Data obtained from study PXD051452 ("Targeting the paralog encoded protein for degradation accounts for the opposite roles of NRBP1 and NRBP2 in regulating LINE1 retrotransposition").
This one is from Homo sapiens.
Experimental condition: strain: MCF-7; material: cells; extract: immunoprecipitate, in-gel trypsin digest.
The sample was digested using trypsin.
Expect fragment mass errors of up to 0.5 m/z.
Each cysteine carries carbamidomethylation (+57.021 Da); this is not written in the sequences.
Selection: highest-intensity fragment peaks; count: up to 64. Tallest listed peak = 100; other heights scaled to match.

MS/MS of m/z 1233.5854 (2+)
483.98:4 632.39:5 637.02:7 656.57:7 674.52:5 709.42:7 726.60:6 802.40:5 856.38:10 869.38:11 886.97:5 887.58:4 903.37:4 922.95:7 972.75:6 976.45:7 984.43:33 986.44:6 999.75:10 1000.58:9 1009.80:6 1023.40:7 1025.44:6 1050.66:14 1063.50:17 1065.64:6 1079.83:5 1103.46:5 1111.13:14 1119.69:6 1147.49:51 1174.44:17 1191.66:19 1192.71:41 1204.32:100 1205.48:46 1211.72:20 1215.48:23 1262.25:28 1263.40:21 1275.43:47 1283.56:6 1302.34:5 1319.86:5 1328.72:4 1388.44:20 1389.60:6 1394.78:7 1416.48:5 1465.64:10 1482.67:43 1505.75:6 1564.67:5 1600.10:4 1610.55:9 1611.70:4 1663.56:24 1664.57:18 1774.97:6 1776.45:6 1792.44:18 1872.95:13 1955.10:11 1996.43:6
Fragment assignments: 709.42 y6, 856.38 y7 +M[+15.9949], 984.43 y8 +Q, 1147.49 y9 +Y, 1204.32 y10 +G, 1275.43 y11 +A, 1388.44 y12 +L, 1663.56 y14 +GW[+31.9898], 1792.44 y15 +E, 1063.50 y18 2+ +LGY, 1191.66 b11, 1262.25 b12 +A, 1482.67 b14 +GY, 1610.55 b15 +Q, 1205.48 y10 isotope, 1263.40 b12 isotope, 1389.60 y12 isotope, 1611.70 b15 isotope, 1664.57 y14 isotope
Leading candidate: GALVLGYEGW[+31.9898]LAGYQM[+15.9949]NFETAK
Probability: 0.85
Alternative assignments: -
Calculated mass: 2465.1573 Da
Matched intensity: 58%
Bonds covered: 10 of 21
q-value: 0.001
From protein: Non-selective voltage-gated ion channel VDAC1 (VDAC1, P21796)
Protein positions: 140-161
Organism: Homo sapiens
Precursor neutral mass: 2465.156 Da
Stretches of unproven order: G1-V4, L5-Y7, G9-W10, N17-K22